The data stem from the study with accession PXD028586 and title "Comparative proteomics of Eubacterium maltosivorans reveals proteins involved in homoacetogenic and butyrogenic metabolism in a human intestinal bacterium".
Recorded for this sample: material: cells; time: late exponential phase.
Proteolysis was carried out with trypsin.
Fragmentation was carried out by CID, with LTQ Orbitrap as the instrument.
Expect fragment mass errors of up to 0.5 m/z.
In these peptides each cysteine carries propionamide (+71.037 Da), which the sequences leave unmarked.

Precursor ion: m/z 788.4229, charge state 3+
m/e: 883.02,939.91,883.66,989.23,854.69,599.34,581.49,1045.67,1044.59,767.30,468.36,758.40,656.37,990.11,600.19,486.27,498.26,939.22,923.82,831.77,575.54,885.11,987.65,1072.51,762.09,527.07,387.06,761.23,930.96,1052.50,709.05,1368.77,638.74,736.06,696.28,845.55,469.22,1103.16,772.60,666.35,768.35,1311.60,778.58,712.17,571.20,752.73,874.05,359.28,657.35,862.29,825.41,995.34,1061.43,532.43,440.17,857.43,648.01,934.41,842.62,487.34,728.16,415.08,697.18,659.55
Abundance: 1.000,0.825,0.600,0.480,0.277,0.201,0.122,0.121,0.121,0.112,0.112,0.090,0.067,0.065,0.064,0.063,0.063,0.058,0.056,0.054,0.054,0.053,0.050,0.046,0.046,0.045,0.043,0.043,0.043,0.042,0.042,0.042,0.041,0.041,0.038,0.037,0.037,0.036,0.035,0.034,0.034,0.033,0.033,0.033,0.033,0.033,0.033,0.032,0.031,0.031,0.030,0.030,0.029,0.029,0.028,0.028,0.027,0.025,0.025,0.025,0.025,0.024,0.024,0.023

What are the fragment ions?
y7 825.41, y16²⁺ 854.69, y17²⁺ +G 883.02, y18²⁺ +L 939.91, y19²⁺ +V 989.23, y20²⁺ +I 1045.67, y21²⁺ +D 1103.16, b5 486.27, b6 +L 599.34, b9 +GEG 842.62, b13 1311.60, b14 +G 1368.77, b5-H2O 468.36, b6-H2O 581.49, b8-H2O 767.30, b5-H2O 13C 469.22, b5 13C 487.34, b6 13C 600.19, b8-H2O 13C 768.35

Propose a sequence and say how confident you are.
GTDIVLGEGVQELGGLHIIGTER (high, 99%)

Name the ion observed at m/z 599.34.
For m/z 599.34, the assignment is b6: the first 6 residues (GTDIVL), charge 1+.

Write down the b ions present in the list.
b5, b6, b9, b13 and b14.